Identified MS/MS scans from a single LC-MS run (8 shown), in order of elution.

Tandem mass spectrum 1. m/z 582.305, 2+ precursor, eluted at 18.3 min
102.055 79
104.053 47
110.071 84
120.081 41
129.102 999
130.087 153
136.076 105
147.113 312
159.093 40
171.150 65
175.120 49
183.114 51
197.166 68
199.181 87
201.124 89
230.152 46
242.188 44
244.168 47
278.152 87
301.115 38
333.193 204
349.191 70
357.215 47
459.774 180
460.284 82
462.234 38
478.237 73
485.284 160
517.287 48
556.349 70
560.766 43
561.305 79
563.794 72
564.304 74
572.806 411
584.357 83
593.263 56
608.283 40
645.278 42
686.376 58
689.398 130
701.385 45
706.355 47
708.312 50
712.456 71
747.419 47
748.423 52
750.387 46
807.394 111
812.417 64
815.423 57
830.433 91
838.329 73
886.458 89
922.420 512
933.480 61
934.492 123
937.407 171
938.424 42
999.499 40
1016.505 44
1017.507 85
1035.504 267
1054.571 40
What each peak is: 147.113 is y1, 278.152 is y2, 349.191 is y3, 478.237 is y4, 593.263 is y5, 706.355 is y6, 807.394 is y7, 922.420 is y8, 1035.504 is y9, 242.188 is b2, 357.215 is b3, 686.376 is b6, 815.423 is b7, 886.458 is b8, 1017.507 is b9, 129.102 is y1-H2O, 130.087 is y1-NH3, 999.499 is b9-H2O, 102.055 is immonium E, 104.053 is immonium M
Ranked matches:
#1 KIDTLDEAMK - very high
Elemental formula: C49H86N12O18S
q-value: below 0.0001
Source protein: Malic protein NAD-binding protein (Celly_1875, F0RCK1)

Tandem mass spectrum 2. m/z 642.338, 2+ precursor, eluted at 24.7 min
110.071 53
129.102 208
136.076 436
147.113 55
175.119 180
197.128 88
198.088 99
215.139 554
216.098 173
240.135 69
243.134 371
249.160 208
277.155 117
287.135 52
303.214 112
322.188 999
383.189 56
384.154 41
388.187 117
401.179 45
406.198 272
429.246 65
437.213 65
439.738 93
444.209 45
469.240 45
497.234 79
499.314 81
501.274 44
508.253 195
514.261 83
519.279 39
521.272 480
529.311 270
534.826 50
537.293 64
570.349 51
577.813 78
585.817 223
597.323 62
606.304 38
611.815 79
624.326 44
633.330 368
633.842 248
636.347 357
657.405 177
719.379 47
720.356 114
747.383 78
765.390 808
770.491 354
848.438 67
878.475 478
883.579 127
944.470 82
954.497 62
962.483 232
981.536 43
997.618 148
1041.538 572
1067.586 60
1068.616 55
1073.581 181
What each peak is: 175.119 is y1, 322.188 is y2, 437.213 is y3, 508.253 is y4, 636.347 is y5, 765.390 is y6, 878.475 is y7, 439.738 is y7++, 1041.538 is y8, 521.272 is y8++, 577.813 is y9++, 243.134 is b2, 406.198 is b3, 519.279 is b4, 962.483 is b8, 747.383 is y6-H2O, 388.187 is b3-H2O, 501.274 is b4-H2O, 944.470 is b8-H2O, 215.139 is a2, 633.330 is precursor-H2O++, 249.160 is int(IY-CO), 277.155 is int(IY), 444.209 is int(EKAD), 136.076 is immonium Y
Ranked matches:
#1 EIYIEKADFR - very high
Elemental formula: C59H90N14O18
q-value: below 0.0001
Source protein: Glutamine--tRNA ligase (Celly_1323, F0RHA9)

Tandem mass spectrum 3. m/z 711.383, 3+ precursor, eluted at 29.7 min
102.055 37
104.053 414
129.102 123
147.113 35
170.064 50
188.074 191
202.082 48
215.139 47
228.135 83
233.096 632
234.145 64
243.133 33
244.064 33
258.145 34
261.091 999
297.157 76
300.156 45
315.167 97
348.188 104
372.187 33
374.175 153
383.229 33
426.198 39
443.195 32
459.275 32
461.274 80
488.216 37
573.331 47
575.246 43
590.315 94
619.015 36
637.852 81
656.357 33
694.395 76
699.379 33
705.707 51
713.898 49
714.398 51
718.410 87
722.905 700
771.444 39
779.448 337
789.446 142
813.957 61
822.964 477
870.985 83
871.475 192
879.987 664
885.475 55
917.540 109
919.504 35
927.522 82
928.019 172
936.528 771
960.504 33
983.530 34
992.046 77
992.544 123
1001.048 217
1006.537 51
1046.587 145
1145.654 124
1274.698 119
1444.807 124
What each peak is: 147.113 is y1, 234.145 is y2, 348.188 is y3, 461.274 is y4, 590.315 is y5, 718.410 is y6, 789.446 is y7, 917.540 is y8, 459.275 is y8++, 1046.587 is y9, 1145.654 is y10, 573.331 is y10++, 1274.698 is y11, 637.852 is y11++, 694.395 is y12++, 1444.807 is y13, 722.905 is y13++, 779.448 is y14++, 822.964 is y15++, 879.987 is y16++, 936.528 is y17++, 1001.048 is y18++, 261.091 is b2, 374.175 is b3, 488.216 is b4, 575.246 is b5, 129.102 is y1-H2O, 771.444 is y7-H2O, 713.898 is y13-H2O++, 714.398 is y13-NH3++, 813.957 is y15-H2O++, 870.985 is y16-H2O++, 871.475 is y16-NH3++, 927.522 is y17-H2O++, 928.019 is y17-NH3++, 992.046 is y18-H2O++, 992.544 is y18-NH3++, 233.096 is a2, 705.707 is precursor-NH3+++, 202.082 is int(NS), 215.139 is int(EL-CO), 228.135 is int(LN), 243.133 is int(EL), 258.145 is int(EK), 297.157 is int(LNS-H2O), 300.156 is int(GLE), 315.167 is int(LNS), 372.187 is int(NSIG), 102.055 is immonium E, 104.053 is immonium M
Ranked matches:
#1 MELNSIGLEVEKAKELNSK - very high
Elemental formula: C91H158N24O32S
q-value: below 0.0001
Source protein: Ferritin Dps family protein (Celly_2509, F0RI45)

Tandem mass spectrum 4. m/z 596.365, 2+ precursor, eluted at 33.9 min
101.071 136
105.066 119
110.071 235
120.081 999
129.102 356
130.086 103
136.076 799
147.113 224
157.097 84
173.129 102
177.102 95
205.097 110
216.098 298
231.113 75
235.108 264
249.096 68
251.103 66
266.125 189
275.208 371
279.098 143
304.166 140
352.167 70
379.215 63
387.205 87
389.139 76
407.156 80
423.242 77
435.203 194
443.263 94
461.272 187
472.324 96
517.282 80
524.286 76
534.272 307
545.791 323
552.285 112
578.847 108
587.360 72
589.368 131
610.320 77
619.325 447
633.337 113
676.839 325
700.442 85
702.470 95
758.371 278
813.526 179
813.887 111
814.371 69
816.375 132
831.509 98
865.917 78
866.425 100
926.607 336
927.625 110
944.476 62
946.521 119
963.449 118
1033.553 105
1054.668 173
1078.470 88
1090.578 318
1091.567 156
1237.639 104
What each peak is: 472.324 is y4, 587.360 is y5, 700.442 is y6, 813.526 is y7, 926.607 is y8, 1054.668 is y9, 266.125 is b2, 379.215 is b3, 249.096 is b2-NH3, 101.071 is immonium Q, 110.071 is immonium H
Ranked matches:
#1 HQIILDILAR - high
Elemental formula: C54H94N16O14
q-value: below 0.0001
Source protein: Transcriptional regulator, DeoR family (Celly_0789, F0RCE4)
Probably mixed in: VGFFTVSQYDFGSDELKADKK, 4+, precursor 596.05. Ions: 147.113 is y1, 157.097 is b2, 275.208 is y2, 304.166 is b3, 461.272 is y4, 552.285 is b5, 589.368 is y5, 946.521 is y8, 1033.553 is y9, 1090.578 is y10

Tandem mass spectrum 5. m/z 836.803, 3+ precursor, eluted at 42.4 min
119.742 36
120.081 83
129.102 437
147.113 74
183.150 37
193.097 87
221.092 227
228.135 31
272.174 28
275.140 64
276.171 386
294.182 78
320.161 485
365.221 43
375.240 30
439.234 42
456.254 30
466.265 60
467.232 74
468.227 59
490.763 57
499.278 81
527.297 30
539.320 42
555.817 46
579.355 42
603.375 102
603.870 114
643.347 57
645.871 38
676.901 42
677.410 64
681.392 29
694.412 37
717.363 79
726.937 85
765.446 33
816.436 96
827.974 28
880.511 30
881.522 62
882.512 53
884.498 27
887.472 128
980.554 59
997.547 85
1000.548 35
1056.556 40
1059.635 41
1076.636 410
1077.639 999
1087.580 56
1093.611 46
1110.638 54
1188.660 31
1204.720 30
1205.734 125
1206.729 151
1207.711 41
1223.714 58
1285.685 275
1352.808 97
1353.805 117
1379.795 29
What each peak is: 717.363 is y6, 816.436 is y7, 887.472 is y8, 1000.548 is y9, 1087.580 is y10, 1285.685 is y12, 643.347 is y12++, 997.547 is b8, 499.278 is b8++, 1110.638 is b9, 555.817 is b9++, 1223.714 is b10, 490.763 is b8-NH3++, 1093.611 is b9-NH3, 272.174 is a2
Ranked matches:
#1 WLKDINLNLLPTSIAVNSNINR - high
Elemental formula: C112H186N32O33
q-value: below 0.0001
Source protein: Gliding motility protein SprA N-terminal domain-containing protein (Celly_1877, F0RCK3)
Probably mixed in: GYVFKPVTSILTAFK, 2+, precursor 835.98. Ions: 147.113 is y1, 221.092 is b2, 294.182 is y2, 320.161 is b3, 365.221 is y3, 466.265 is y4, 467.232 is b4, 880.511 is y8, 1076.636 is y10

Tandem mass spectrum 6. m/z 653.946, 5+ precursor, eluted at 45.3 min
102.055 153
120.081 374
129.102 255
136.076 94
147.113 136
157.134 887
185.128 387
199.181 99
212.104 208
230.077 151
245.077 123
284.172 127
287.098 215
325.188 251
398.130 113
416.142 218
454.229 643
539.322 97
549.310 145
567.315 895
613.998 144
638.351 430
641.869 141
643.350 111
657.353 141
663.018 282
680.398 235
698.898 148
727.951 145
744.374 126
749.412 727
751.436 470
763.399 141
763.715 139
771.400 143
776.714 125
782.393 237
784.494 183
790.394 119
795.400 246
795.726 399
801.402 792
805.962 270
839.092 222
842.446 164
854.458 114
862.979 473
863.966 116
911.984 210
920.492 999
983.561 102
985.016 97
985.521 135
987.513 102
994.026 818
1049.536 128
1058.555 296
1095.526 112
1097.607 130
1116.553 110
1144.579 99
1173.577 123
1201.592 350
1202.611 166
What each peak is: 147.113 is y1, 284.172 is y2, 983.561 is y8, 641.869 is y10++, 698.898 is y11++, 749.412 is y12++, 805.962 is y13++, 862.979 is y14++, 920.492 is y15++, 613.998 is y15+++, 994.026 is y16++, 663.018 is y16+++, 1058.555 is y17++, 744.374 is y18+++, 1144.579 is y19++, 782.393 is y20+++, 1201.592 is y21++, 801.402 is y21+++, 839.092 is y22+++, 185.128 is b2, 638.351 is b6, 751.436 is b7, 129.102 is y1-H2O, 854.458 is y14-NH3++, 911.984 is y15-NH3++, 985.016 is y16-H2O++, 985.521 is y16-NH3++, 1049.536 is y17-H2O++, 157.134 is a2, 212.104 is int(PN), 230.077 is int(DN), 245.077 is int(DE), 287.098 is int(GGGD), 325.188 is int(LPN), 454.229 is int(PNLE), 567.315 is int(PNLEI), 680.398 is int(PNLEII), 102.055 is immonium E, 120.081 is immonium F
Ranked matches:
#1 ALPNLEIIGGGDEFDNITNWIKKENLSHK - very high
Elemental formula: C146H229N39O46
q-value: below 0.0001
Source protein: Glycosyl transferase group 1 (Celly_2631, F0R9V3)

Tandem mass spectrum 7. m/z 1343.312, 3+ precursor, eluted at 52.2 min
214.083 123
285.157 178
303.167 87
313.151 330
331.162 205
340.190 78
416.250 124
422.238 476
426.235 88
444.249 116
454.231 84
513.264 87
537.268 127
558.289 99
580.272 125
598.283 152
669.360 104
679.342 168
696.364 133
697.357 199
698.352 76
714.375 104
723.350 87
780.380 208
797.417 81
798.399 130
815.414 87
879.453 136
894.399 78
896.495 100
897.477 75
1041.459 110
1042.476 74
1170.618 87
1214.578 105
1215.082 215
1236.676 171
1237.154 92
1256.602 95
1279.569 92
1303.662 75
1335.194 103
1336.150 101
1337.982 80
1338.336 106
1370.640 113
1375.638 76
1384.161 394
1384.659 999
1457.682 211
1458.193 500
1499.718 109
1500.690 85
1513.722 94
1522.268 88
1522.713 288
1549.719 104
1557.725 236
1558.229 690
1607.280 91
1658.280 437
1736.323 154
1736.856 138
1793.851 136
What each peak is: 422.238 is y4, 537.268 is y5, 723.350 is y6, 780.380 is y7, 894.399 is y8, 1041.459 is y9, 1256.602 is y11, 1370.640 is y12, 1499.718 is y13, 1214.578 is y21++, 1384.161 is y24++, 1457.682 is y25++, 1557.725 is y27++, 1607.280 is y28++, 331.162 is b4, 444.249 is b5, 558.289 is b6, 714.375 is b8, 815.414 is b9, 1375.638 is y24-NH3++, 1513.722 is y26-NH3++, 214.083 is b3-H2O, 313.151 is b4-H2O, 426.235 is b5-H2O, 598.283 is b7-NH3, 696.364 is b8-H2O, 697.357 is b8-NH3, 797.417 is b9-H2O, 798.399 is b9-NH3, 896.495 is b10-H2O, 897.477 is b10-NH3, 303.167 is a4, 416.250 is a5, 285.157 is int(LNG), 340.190 is int(PLE), 1215.082 is y21++ M+1, 1384.659 is y24++ M+1, 1458.193 is y25++ M+1, 1558.229 is y27++ M+1
Ranked matches:
#1 GSSVLNGVTVAEFPLEGEEWNSLLENSKFNGWDGFAK - high
Elemental formula: C182H267N45O59
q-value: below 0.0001
Source protein: 3-keto-alpha-glucoside-1,2-lyase/3-keto-2-hydroxy-glucal hydratase domain-containing protein (Celly_1662, F0RAT0)

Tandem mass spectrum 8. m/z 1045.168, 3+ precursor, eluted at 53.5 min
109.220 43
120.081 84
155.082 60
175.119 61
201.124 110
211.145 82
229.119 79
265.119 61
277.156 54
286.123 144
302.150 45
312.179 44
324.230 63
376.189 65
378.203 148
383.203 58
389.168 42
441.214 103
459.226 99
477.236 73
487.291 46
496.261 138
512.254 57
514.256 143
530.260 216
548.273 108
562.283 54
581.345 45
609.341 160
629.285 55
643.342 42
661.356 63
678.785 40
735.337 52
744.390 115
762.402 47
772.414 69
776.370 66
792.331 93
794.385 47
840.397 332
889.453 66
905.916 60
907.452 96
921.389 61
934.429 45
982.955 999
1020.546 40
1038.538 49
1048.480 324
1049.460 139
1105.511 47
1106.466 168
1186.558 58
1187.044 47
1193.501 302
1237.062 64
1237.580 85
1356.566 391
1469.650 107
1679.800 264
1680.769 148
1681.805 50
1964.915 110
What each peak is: 175.119 is y1, 312.179 is y2, 514.256 is y4, 629.285 is y5, 921.389 is y7, 1049.460 is y8, 1106.466 is y9, 1193.501 is y10, 1356.566 is y11, 678.785 is y11++, 1469.650 is y12, 735.337 is y12++, 1679.800 is y14, 840.397 is y14++, 905.916 is y15++, 934.429 is y16++, 1964.915 is y17, 982.955 is y17++, 1048.480 is y18++, 1186.558 is y20++, 1237.062 is y21++, 229.119 is b2, 376.189 is b3, 477.236 is b4, 548.273 is b5, 661.356 is b6, 762.402 is b7, 1038.538 is b9, 459.226 is b4-H2O, 530.260 is b5-H2O, 643.342 is b6-H2O, 744.390 is b7-H2O, 907.452 is b8-H2O, 1020.546 is b9-H2O, 201.124 is a2, 155.082 is int(PG), 211.145 is int(PL), 265.119 is int(TY), 277.156 is int(YL), 286.123 is int(MPG), 324.230 is int(PLI), 378.203 is int(LTY), 487.291 is int(PLIY), 496.261 is int(PGMPL), 609.341 is int(PGMPLI), 120.081 is immonium F
Ranked matches:
#1 EVFTALTYLMPGMPLIYSGQEYDMAHR - very high
Elemental formula: C142H213N33O41S3
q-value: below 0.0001
Source protein: Alpha amylase catalytic region (Celly_2422, F0RHH3)

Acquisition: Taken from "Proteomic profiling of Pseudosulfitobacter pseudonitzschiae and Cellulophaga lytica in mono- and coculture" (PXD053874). The study covers Cellulophaga lytica and Pseudosulfitobacter pseudonitzschiae. Conditions of this sample: material: cells from agar colonies; medium: RMAR agar (1.2% agar). Digest: trypsin. MS instrument: Orbitrap Exploris 480 | fragmentation: HCD.